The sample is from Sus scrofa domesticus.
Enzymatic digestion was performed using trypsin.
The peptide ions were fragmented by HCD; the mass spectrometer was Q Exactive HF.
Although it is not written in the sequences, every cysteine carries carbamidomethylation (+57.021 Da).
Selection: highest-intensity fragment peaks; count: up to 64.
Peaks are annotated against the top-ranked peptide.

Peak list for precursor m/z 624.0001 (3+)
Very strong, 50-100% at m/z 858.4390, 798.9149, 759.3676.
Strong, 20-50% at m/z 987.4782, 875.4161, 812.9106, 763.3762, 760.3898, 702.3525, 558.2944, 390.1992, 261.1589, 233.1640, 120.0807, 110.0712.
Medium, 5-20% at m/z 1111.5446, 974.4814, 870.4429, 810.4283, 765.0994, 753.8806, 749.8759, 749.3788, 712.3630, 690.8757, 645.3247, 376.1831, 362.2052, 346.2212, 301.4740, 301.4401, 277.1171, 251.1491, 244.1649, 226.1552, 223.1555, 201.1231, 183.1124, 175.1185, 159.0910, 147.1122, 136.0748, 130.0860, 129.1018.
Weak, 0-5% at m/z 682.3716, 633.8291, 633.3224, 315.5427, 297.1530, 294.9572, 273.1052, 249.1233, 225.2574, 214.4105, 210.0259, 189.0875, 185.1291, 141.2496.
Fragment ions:
- 175.1185: y(1) +R
- 760.3898: y(8)
- 875.4161: y(9) +N(+0.98)
- 974.4814: y(10) +V
- 1111.5446: y(11) +H
- 753.8806: y(15)++
- 810.4283: y(16)++ +I
- 251.1491: b(2) +HI
- 346.2212: b(3)-H2O
- 223.1555: a(2)
- 297.1530: PAQ internal
- 110.0712: imm. H
Shortlist:
- HIIPAQVHVN(+0.98)GGALASER - fairly confident, 90%
Cleavages seen: 7 of 17; Observed mass: 1868.978 Da